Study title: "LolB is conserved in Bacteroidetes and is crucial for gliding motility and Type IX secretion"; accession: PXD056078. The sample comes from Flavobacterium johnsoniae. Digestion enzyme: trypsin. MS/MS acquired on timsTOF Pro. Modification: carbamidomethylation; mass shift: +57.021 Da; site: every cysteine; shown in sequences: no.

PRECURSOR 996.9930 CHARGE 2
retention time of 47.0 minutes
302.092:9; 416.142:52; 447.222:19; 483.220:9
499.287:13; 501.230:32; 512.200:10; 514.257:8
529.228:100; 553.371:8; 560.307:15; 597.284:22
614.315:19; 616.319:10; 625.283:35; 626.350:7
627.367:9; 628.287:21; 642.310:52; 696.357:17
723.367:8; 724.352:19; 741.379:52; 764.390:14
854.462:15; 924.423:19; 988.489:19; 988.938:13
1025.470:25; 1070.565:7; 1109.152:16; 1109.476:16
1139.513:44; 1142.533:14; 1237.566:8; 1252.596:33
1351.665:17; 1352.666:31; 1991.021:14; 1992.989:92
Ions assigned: 447.222 y4; 560.307 y5; 764.390 y7; 924.423 y8; 1025.470 y9; 1139.513 y10; 1252.596 y11; 1351.665 y12; 416.142 b4; 529.228 b5; 642.310 b6; 741.379 b7; 854.462 b8; 512.200 b5-NH3; 625.283 b6-NH3; 723.367 b7-H2O; 724.352 b7-NH3; 501.230 a5; 614.315 a6
Ranked matches:
#1 DEGNIIVINTCGFIDNAK, 99%
PTMs: only the fixed ones | Chemical formula: C85H137N23O30S | Precursor mass error: +4.6 ppm | From protein: Ribosomal protein uS12 methylthiotransferase RimO (rimO, A5FA30) | Residues: 47-64 | Order not shown by the fragments: D1-N4, G12-F13, D15-K18